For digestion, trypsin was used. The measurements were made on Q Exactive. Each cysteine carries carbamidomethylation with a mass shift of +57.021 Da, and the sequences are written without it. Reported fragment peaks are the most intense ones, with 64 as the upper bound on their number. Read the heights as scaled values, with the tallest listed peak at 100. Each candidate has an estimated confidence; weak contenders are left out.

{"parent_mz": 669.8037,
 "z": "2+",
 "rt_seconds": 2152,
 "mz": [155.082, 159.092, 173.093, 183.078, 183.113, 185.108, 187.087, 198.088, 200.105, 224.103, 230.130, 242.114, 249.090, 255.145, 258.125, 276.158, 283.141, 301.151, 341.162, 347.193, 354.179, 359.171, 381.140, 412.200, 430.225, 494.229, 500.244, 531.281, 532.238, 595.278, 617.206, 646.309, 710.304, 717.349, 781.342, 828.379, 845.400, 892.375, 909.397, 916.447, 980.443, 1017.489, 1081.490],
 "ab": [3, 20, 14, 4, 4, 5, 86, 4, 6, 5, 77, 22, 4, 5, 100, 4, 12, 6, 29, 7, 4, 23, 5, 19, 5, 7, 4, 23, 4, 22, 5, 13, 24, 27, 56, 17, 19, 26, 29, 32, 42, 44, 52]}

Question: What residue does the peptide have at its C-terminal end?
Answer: Residue: lysine (K).

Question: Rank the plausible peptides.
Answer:
1. AWTAQADTM(+15.99)AEK, probability 0.99

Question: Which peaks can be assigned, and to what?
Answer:
155.082: int. TA-H2O
159.092: immonium W
173.093: int. TA
200.105: int. AQ
230.130: a2
249.090: int. TM(+15.99)
258.125: b2
276.158: y2
283.141: int. TAQ-H2O
301.151: int. TAQ
341.162: b3-H2O
347.193: y3
359.171: b3
412.200: b4-H2O
494.229: y4
531.281: y5-CH4SO
532.238: y10-H2O++
595.278: y5
646.309: y6-CH4SO
710.304: y6
717.349: y7-CH4SO
781.342: y7
845.400: y8-CH4SO
892.375: y8-NH3
909.397: y8
980.443: y9
1017.489: y10-CH4SO
1081.490: y10

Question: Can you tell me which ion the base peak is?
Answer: m/z 258.125 is identified as b2, representing the first 2 residues (AW), charge 1+.

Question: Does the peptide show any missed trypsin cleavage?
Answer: No.

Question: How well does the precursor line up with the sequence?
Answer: The error is +0.5 ppm relative to the theoretical m/z of 669.8034.

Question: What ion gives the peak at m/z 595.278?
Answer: Assignment for m/z 595.278: y5, i.e. the last 5 residues (TMAEK), charge 1+.